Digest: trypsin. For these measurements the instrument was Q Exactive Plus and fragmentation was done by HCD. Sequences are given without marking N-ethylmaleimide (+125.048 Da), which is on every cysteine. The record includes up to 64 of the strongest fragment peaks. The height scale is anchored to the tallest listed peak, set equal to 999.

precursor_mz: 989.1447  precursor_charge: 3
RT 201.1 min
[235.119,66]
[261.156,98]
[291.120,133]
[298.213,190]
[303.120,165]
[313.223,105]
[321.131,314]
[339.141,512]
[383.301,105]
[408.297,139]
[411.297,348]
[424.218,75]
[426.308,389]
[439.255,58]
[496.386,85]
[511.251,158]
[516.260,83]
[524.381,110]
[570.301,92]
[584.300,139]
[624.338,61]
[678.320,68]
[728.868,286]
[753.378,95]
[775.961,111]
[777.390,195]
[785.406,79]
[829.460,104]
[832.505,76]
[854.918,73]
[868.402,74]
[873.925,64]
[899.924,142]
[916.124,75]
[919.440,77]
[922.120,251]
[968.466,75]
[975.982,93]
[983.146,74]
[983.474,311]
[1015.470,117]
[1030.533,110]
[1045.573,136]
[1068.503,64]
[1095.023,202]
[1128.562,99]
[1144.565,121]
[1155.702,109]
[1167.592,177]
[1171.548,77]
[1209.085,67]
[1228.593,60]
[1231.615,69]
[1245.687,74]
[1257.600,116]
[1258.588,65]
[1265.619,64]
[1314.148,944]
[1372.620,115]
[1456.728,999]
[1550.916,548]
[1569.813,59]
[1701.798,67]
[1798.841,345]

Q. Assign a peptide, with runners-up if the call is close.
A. NSHPIEVPVGHPSEIDEIFDEISYNK
Posterior probability: 0.99

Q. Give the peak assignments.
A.
235.119: internal-HP
261.156: y2
321.131: b3-H2O
339.141: b3
424.218: y3
439.255: internal-PIEV
511.251: y4
584.300: b11++
624.338: y5
678.320: b6
753.378: y6
777.390: b7
854.918: b16++
868.402: y7
899.924: y15++
919.440: b17++
922.120: y24+++
975.982: b18++
983.146: precursor-H2O+++
983.474: precursor-NH3+++
1015.470: y8
1030.533: b10
1095.023: y19++
1128.562: y9
1144.565: y20++
1167.592: b11
1171.548: b21++
1209.085: y21++
1257.600: y10
1265.619: y22++
1314.148: y23++
1372.620: y11
1701.798: y14
1798.841: y15